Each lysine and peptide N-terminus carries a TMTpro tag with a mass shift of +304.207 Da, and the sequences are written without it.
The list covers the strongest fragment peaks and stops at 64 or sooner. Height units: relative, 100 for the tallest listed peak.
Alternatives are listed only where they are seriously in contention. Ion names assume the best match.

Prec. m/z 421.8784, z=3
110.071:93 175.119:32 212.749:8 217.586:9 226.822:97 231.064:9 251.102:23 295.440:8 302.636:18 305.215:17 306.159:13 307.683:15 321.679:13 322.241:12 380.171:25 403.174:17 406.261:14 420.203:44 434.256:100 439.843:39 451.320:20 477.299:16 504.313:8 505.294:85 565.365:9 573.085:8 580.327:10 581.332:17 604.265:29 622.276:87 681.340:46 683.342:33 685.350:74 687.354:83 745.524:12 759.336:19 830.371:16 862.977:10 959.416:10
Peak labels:
- y1 +R, 175.12
- y2 +M, 306.16
- y3 +N, 420.20
- y4 +W(+15.99), 622.28
- y5 +H, 759.34
- y5(2+), 380.17
- y6 +A, 830.37
- b1 +Q(+0.98), 434.26
- b2 +A, 505.29
- b3(2+) +H, 321.68
- y3-NH3, 403.17
- y4-H2O, 604.27
- a1, 406.26
- a2, 477.30
- immonium H, 110.07
- intact tag, 305.22
Leading candidate: Q(+0.98)AHW(+15.99)NMR - highly likely, 95%
Elemental formula: C48[13C]7H83N15[15N]2O15S; Calculated monoisotopic mass: 1262.6151 Da; Mass error: -1.4 ppm

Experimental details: Proteins were cut into peptides with trypsin. The experiment used Orbitrap Fusion Lumos as its mass spectrometer.